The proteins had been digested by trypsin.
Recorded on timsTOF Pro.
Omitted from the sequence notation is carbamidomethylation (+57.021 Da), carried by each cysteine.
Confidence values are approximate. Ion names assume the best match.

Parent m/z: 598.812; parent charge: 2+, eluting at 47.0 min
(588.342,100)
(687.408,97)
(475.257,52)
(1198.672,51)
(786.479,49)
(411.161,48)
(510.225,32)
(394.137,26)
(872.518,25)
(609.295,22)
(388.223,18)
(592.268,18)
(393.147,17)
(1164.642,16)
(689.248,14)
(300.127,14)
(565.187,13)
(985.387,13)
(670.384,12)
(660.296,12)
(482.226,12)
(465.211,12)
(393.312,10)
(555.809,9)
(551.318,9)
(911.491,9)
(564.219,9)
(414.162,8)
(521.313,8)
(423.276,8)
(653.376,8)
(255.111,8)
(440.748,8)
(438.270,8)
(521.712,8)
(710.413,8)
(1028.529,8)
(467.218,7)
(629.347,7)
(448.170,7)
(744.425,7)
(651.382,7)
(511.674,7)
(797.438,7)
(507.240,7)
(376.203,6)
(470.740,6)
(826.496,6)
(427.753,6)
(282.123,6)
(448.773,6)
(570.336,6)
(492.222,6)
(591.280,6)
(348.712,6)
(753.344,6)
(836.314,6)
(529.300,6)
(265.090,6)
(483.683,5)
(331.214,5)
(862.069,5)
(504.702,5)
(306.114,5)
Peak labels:
331.214 y3
388.223 y4
475.257 y5
588.342 y6
687.408 y7
786.479 y8
411.161 b4
510.225 b5
609.295 b6
570.336 y6-H2O
670.384 y7-NH3
448.773 y9-H2O++
265.090 b3-H2O
393.147 b4-H2O
394.137 b4-NH3
492.222 b5-H2O
591.280 b6-H2O
592.268 b6-NH3
255.111 a3
300.127 NGQ internal
Ranked matches:
1. (-17.03)-QNGQVVLSGVGR (prob. 0.90)
Formula: C50H85N17O17 | Calculated mass: 1195.6309 Da | Explained intensity: 57% | Backbone bonds with an ion: 6 of 11 | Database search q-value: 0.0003 | Observed mass: 1195.609 Da | Order taken from the database: Q1-Q4, V10-R12